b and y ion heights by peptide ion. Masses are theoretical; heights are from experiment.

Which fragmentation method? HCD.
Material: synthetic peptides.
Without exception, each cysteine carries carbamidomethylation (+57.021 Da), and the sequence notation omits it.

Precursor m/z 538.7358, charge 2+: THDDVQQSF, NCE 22
[
1. peak_mz 166.086 | abundance 58.74 | ann y1
2. peak_mz 239.114 | abundance 10.11 | ann b2
3. peak_mz 253.118 | abundance 91.26 | ann y2
4. peak_mz 348.651 | abundance 24.51 | ann b6^2
5. peak_mz 381.177 | abundance 24.48 | ann y3
6. peak_mz 412.680 | abundance 47.00 | ann b7^2
7. peak_mz 456.196 | abundance 67.14 | ann b8^2
8. peak_mz 469.168 | abundance 5.76 | ann b4
9. peak_mz 509.235 | abundance 7.16 | ann y4
10. peak_mz 568.236 | abundance 42.16 | ann b5
11. peak_mz 696.295 | abundance 80.86 | ann b6
12. peak_mz 824.353 | abundance 100.00 | ann b7
13. peak_mz 911.385 | abundance 36.21 | ann b8
]

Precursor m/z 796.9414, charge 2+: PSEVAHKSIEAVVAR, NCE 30
[
1. peak_mz 175.119 | abundance 15.42 | ann y1
2. peak_mz 314.135 | abundance 30.74 | ann b3
3. peak_mz 413.203 | abundance 14.77 | ann b4
4. peak_mz 484.240 | abundance 25.83 | ann b5
5. peak_mz 590.844 | abundance 12.96 | ann y11^2
6. peak_mz 621.299 | abundance 42.19 | ann b6
7. peak_mz 640.378 | abundance 26.34 | ann y12^2
8. peak_mz 748.415 | abundance 16.32 | ann y14^2
9. peak_mz 749.394 | abundance 43.55 | ann b7
10. peak_mz 844.489 | abundance 100.00 | ann y8
11. peak_mz 972.584 | abundance 67.58 | ann y9
12. peak_mz 1109.643 | abundance 64.75 | ann y10
13. peak_mz 1180.680 | abundance 45.31 | ann y11
]

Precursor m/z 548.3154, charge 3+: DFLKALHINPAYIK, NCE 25
[
1. peak_mz 147.113 | abundance 35.84 | ann y1
2. peak_mz 260.197 | abundance 9.88 | ann y2
3. peak_mz 263.103 | abundance 57.86 | ann b2
4. peak_mz 296.179 | abundance 4.48 | ann y5^2
5. peak_mz 353.200 | abundance 2.48 | ann y6^2
6. peak_mz 376.187 | abundance 10.02 | ann b3
7. peak_mz 409.742 | abundance 11.07 | ann y7^2
8. peak_mz 413.235 | abundance 75.49 | ann b7^2
9. peak_mz 423.260 | abundance 7.76 | ann y3
10. peak_mz 469.777 | abundance 24.26 | ann b8^2
11. peak_mz 478.272 | abundance 15.31 | ann y8^2
12. peak_mz 494.297 | abundance 3.05 | ann y4
13. peak_mz 504.282 | abundance 3.36 | ann b4
14. peak_mz 526.798 | abundance 57.52 | ann b9^2
15. peak_mz 534.814 | abundance 11.29 | ann y9^2
16. peak_mz 570.332 | abundance 39.26 | ann y10^2
17. peak_mz 575.319 | abundance 7.61 | ann b5
18. peak_mz 575.324 | abundance 7.61 | ann b10^2
19. peak_mz 591.350 | abundance 65.48 | ann y5
20. peak_mz 610.843 | abundance 41.06 | ann b11^2
21. peak_mz 634.380 | abundance 91.99 | ann y11^2
22. peak_mz 688.403 | abundance 14.98 | ann b6
23. peak_mz 690.922 | abundance 100.00 | ann y12^2
24. peak_mz 692.375 | abundance 50.68 | ann b12^2
25. peak_mz 705.393 | abundance 57.52 | ann y6
26. peak_mz 748.917 | abundance 12.77 | ann b13^2
27. peak_mz 764.456 | abundance 2.18 | ann y13^2
28. peak_mz 818.477 | abundance 28.83 | ann y7
29. peak_mz 825.462 | abundance 34.47 | ann b7
30. peak_mz 938.546 | abundance 3.06 | ann b8
31. peak_mz 955.536 | abundance 4.00 | ann y8
32. peak_mz 1052.589 | abundance 4.64 | ann b9
33. peak_mz 1139.657 | abundance 1.80 | ann y10
34. peak_mz 1220.679 | abundance 0.66 | ann b11
35. peak_mz 1383.742 | abundance 1.10 | ann b12
]

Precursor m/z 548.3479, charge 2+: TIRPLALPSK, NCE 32
[
1. peak_mz 147.113 | abundance 21.26 | ann y1
2. peak_mz 215.139 | abundance 2.35 | ann b2
3. peak_mz 234.145 | abundance 17.46 | ann y2
4. peak_mz 291.192 | abundance 0.45 | ann b5^2
5. peak_mz 326.711 | abundance 3.33 | ann b6^2
6. peak_mz 331.198 | abundance 77.83 | ann y3
7. peak_mz 363.231 | abundance 0.50 | ann y7^2
8. peak_mz 371.240 | abundance 10.66 | ann b3
9. peak_mz 383.253 | abundance 3.94 | ann b7^2
10. peak_mz 431.779 | abundance 1.51 | ann b8^2
11. peak_mz 441.282 | abundance 0.73 | ann y8^2
12. peak_mz 444.282 | abundance 5.52 | ann y4
13. peak_mz 468.293 | abundance 0.36 | ann b4
14. peak_mz 475.295 | abundance 0.39 | ann b9^2
15. peak_mz 497.824 | abundance 0.68 | ann y9^2
16. peak_mz 515.319 | abundance 1.25 | ann y5
17. peak_mz 581.377 | abundance 3.45 | ann b5
18. peak_mz 628.403 | abundance 0.22 | ann y6
19. peak_mz 652.414 | abundance 35.52 | ann b6
20. peak_mz 725.456 | abundance 5.23 | ann y7
21. peak_mz 765.498 | abundance 100.00 | ann b7
22. peak_mz 862.551 | abundance 0.30 | ann b8
23. peak_mz 881.557 | abundance 1.93 | ann y8
24. peak_mz 949.583 | abundance 9.73 | ann b9
25. peak_mz 994.641 | abundance 0.15 | ann y9
]

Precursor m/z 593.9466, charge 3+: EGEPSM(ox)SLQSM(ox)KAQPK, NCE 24
[
1. peak_mz 147.113 | abundance 0.30 | ann y1
2. peak_mz 187.071 | abundance 4.72 | ann b2
3. peak_mz 244.166 | abundance 4.48 | ann y2
4. peak_mz 286.182 | abundance 0.41 | ann y5^2
5. peak_mz 316.114 | abundance 9.46 | ann b3
6. peak_mz 359.699 | abundance 0.63 | ann y6^2
7. peak_mz 372.224 | abundance 0.45 | ann y3
8. peak_mz 403.215 | abundance 5.18 | ann y7^2
9. peak_mz 443.261 | abundance 0.87 | ann y4
10. peak_mz 467.245 | abundance 5.34 | ann y8^2
11. peak_mz 523.787 | abundance 4.06 | ann y9^2
12. peak_mz 567.303 | abundance 21.82 | ann y10^2
13. peak_mz 640.820 | abundance 14.01 | ann y11^2
14. peak_mz 684.336 | abundance 19.36 | ann y12^2
15. peak_mz 718.392 | abundance 0.33 | ann y6
16. peak_mz 732.863 | abundance 100.00 | ann y13^2
17. peak_mz 797.384 | abundance 2.84 | ann y14^2
18. peak_mz 805.424 | abundance 1.01 | ann y7
19. peak_mz 825.895 | abundance 2.51 | ann y15^2
20. peak_mz 933.482 | abundance 0.72 | ann y8
21. peak_mz 1133.598 | abundance 0.30 | ann y10
]

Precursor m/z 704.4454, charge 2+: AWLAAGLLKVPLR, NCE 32
[
1. peak_mz 175.119 | abundance 9.82 | ann y1
2. peak_mz 258.124 | abundance 100.00 | ann b2
3. peak_mz 371.208 | abundance 46.90 | ann b3
4. peak_mz 385.256 | abundance 33.96 | ann y3
5. peak_mz 419.797 | abundance 0.85 | ann y7^2
6. peak_mz 442.245 | abundance 18.65 | ann b4
7. peak_mz 448.308 | abundance 8.00 | ann y8^2
8. peak_mz 483.827 | abundance 14.99 | ann y9^2
9. peak_mz 484.324 | abundance 27.20 | ann y4
10. peak_mz 513.282 | abundance 5.87 | ann b5
11. peak_mz 519.345 | abundance 31.54 | ann y10^2
12. peak_mz 570.303 | abundance 11.24 | ann b6
13. peak_mz 575.887 | abundance 44.34 | ann y11^2
14. peak_mz 612.419 | abundance 34.59 | ann y5
15. peak_mz 668.927 | abundance 10.58 | ann y12^2
16. peak_mz 683.388 | abundance 11.02 | ann b7
17. peak_mz 725.503 | abundance 37.50 | ann y6
18. peak_mz 796.472 | abundance 4.12 | ann b8
19. peak_mz 838.587 | abundance 14.93 | ann y7
20. peak_mz 895.609 | abundance 77.44 | ann y8
21. peak_mz 966.646 | abundance 74.37 | ann y9
22. peak_mz 1023.635 | abundance 9.11 | ann b10
23. peak_mz 1037.683 | abundance 78.66 | ann y10
24. peak_mz 1150.767 | abundance 43.31 | ann y11
25. peak_mz 1233.772 | abundance 2.35 | ann b12
]

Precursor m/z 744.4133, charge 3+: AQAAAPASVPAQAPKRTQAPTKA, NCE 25
[
1. peak_mz 200.103 | abundance 11.83 | ann b2
2. peak_mz 271.140 | abundance 10.68 | ann b3
3. peak_mz 342.177 | abundance 8.16 | ann b4
4. peak_mz 413.214 | abundance 12.54 | ann b5
5. peak_mz 416.250 | abundance 0.87 | ann y4
6. peak_mz 581.304 | abundance 0.40 | ann b7
7. peak_mz 732.918 | abundance 6.09 | ann y14^2
8. peak_mz 767.405 | abundance 0.46 | ann b9
9. peak_mz 782.452 | abundance 1.35 | ann y15^2
10. peak_mz 825.968 | abundance 2.87 | ann y16^2
11. peak_mz 861.487 | abundance 2.47 | ann y17^2
12. peak_mz 910.013 | abundance 100.00 | ann y18^2
13. peak_mz 945.531 | abundance 22.03 | ann y19^2
14. peak_mz 981.050 | abundance 16.94 | ann y20^2
15. peak_mz 1016.569 | abundance 25.54 | ann y21^2
16. peak_mz 1464.828 | abundance 1.38 | ann y14
]

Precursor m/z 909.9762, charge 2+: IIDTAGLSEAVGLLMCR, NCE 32
[
1. peak_mz 175.119 | abundance 15.23 | ann y1
2. peak_mz 227.175 | abundance 16.81 | ann b2
3. peak_mz 335.150 | abundance 8.25 | ann y2
4. peak_mz 342.202 | abundance 23.67 | ann b3
5. peak_mz 443.250 | abundance 6.11 | ann b4
6. peak_mz 466.190 | abundance 14.12 | ann y3
7. peak_mz 571.309 | abundance 15.56 | ann b6
8. peak_mz 579.274 | abundance 20.58 | ann y4
9. peak_mz 692.358 | abundance 8.66 | ann y5
10. peak_mz 749.380 | abundance 56.54 | ann y6
11. peak_mz 848.448 | abundance 21.23 | ann y7
12. peak_mz 853.434 | abundance 5.53 | ann y16^2
13. peak_mz 919.485 | abundance 37.62 | ann y8
14. peak_mz 1048.528 | abundance 38.72 | ann y9
15. peak_mz 1135.560 | abundance 100.00 | ann y10
16. peak_mz 1248.644 | abundance 14.14 | ann y11
17. peak_mz 1305.665 | abundance 80.37 | ann y12
18. peak_mz 1376.703 | abundance 21.73 | ann y13
19. peak_mz 1477.750 | abundance 8.61 | ann y14
20. peak_mz 1592.777 | abundance 30.00 | ann y15
]